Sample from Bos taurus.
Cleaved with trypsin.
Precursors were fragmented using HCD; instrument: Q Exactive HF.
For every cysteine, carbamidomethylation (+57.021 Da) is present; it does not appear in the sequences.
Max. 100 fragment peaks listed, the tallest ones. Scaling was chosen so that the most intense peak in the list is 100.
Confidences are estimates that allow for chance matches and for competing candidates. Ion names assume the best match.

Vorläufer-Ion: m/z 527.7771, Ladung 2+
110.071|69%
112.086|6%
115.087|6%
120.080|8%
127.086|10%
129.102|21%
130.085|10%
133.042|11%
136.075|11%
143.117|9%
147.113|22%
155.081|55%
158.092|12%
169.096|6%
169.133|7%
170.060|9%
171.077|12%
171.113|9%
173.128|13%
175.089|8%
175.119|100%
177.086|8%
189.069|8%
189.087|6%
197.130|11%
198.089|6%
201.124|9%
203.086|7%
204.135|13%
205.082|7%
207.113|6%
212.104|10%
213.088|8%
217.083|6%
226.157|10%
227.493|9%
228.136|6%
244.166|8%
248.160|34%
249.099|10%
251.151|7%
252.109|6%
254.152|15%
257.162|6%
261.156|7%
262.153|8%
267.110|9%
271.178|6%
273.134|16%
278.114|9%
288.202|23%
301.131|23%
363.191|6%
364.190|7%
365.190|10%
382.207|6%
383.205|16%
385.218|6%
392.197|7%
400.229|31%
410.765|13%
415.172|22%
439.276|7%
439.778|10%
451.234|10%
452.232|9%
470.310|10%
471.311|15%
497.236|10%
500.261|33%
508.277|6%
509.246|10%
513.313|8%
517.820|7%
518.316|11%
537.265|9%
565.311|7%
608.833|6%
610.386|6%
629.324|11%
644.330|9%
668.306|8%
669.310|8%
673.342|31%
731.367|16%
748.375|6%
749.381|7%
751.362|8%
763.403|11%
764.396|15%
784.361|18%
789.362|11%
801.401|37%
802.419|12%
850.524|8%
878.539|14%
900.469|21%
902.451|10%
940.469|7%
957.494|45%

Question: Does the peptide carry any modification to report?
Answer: No modifications to list.

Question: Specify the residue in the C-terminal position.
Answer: R (arginine).

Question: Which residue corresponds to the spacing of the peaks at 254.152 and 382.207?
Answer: Difference 128.055, in line with glutamine (Q) (residue mass 128.059).

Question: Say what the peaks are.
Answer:
m/z 175.119: y1
m/z 400.229: y3
m/z 513.313: y4
m/z 257.162: y4(2+)
m/z 673.342: y5
m/z 801.401: y6
m/z 900.469: y7
m/z 957.494: y8
m/z 155.081: b2
m/z 254.152: b3
m/z 382.207: b4
m/z 158.092: y1-17
m/z 383.205: y3-17
m/z 940.469: y8-17
m/z 127.086: a2
m/z 226.157: a3
m/z 112.086: imm R-17
m/z 133.042: imm C(cam)

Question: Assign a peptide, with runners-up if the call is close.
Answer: PGVQCIPQR
Estimated confidence: 99%

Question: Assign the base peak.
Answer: It is y1 at m/z 175.119: the last residue (R), charge 1+.

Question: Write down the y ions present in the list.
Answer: y1, y3, y4, y5, y6, y7 and y8.

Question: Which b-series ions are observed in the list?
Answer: b2, b3 and b4.

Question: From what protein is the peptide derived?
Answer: E3 ubiquitin-protein ligase HUWE1 (HUWE1, A0AAA9SGA6), residues 545 to 553.